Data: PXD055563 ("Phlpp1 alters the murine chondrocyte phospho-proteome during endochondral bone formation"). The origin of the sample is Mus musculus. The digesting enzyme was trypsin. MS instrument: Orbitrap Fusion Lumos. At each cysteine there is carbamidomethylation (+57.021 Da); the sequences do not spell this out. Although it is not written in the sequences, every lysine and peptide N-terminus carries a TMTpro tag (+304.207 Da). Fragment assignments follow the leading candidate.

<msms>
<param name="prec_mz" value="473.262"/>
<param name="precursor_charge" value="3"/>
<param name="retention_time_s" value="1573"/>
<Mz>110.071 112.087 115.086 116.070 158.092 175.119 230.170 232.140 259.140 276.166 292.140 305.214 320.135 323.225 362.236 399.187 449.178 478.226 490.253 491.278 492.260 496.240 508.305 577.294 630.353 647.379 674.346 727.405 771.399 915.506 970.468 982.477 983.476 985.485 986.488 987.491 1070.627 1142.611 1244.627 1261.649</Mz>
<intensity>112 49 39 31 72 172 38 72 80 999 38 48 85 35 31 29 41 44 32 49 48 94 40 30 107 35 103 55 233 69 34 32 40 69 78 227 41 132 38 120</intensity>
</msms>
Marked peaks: 112.087: immonium R-NH3, 158.092: y1-NH3, 175.119: y1, 259.140: y2-NH3, 276.166: y2, 305.214: cleaved tag, 362.236: b1, 399.187: int PVSD, 478.226: y4, 491.278: b2, 496.240: int PPVSD, 577.294: y5, 630.353: b3-NH3, 647.379: b3, 674.346: y6, 727.405: b4-NH3, 771.399: y7, 1142.611: b8
Suggested sequence: GERPPVSDTR, 0.99
Modified residues: only the fixed ones; Elemental formula: C53[13C]7H101N17[15N]2O20; Theoretical neutral mass: 1416.7646 Da; Share of listed intensity explained: 63%; Cleavages seen: 8 of 9; Precursor neutral mass: 1416.764 Da; Order not shown by the fragments: S7-D8